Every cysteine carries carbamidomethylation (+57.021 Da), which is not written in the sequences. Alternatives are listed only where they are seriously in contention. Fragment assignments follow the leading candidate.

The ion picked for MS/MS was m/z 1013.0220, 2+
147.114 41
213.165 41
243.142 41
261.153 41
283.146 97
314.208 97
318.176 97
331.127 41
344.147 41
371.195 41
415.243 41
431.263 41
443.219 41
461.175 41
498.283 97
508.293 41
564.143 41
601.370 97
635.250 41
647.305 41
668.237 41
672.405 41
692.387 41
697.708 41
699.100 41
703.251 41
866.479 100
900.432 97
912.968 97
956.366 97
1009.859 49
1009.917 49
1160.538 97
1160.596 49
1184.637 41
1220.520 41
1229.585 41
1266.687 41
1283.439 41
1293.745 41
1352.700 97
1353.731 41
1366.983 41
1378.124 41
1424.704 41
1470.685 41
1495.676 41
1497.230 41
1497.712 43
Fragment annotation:
  147.114 y1+ +K
  261.153 y2+ +N
  318.176 y3+ +G
  431.263 y4+ +I
  601.370 y6+ +GI
  1352.700 y12+
  912.968 y16++
  314.208 b3+ +SLL
  1424.704 b12+
Call: SLLETETEKEYTGIIGNK
Estimated confidence: 90%
Modified residues: none | Intensity explained: 25% | Backbone bonds with an ion: 8 of 17 | Neutral mass: 2024.029 Da

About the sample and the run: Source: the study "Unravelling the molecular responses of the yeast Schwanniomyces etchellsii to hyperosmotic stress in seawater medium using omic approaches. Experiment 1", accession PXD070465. Sample conditions: organism: Schwanniomyces etchellsii; strain: CECT 11406; material: yeast cells. Digestion enzyme: trypsin. Instrument: TripleTOF 6600+.